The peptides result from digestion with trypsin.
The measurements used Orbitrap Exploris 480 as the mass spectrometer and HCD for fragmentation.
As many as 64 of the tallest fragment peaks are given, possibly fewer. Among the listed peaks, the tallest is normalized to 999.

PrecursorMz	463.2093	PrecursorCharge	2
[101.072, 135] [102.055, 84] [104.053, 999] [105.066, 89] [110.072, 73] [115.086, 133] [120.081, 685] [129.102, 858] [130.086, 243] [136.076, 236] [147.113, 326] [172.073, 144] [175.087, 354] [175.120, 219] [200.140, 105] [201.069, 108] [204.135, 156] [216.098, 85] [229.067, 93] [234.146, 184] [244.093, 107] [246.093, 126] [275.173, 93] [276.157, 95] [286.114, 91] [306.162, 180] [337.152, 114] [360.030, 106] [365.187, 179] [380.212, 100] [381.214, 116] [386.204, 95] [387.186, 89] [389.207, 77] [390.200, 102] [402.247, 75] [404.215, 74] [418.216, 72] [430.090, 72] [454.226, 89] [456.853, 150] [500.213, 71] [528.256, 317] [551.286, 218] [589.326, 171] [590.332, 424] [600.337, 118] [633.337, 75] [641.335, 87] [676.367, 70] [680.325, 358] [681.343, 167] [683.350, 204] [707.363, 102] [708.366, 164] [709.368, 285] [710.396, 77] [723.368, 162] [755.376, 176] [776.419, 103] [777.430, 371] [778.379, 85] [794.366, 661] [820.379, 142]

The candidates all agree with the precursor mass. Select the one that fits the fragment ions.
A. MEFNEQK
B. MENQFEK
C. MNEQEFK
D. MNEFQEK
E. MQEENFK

Option: D; peptide: MNEFQEK.

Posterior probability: 0.99
Assignments: [(147.113, "y1"), (276.157, "y2"), (404.215, "y3"), (551.286, "y4"), (680.325, "y5"), (794.366, "y6"), (246.093, "b2"), (129.102, "y1-H2O"), (130.086, "y1-NH3"), (386.204, "y3-H2O"), (387.186, "y3-NH3"), (229.067, "b2-NH3"), (101.072, "immonium Q"), (102.055, "immonium E"), (104.053, "immonium M"), (120.081, "immonium F")]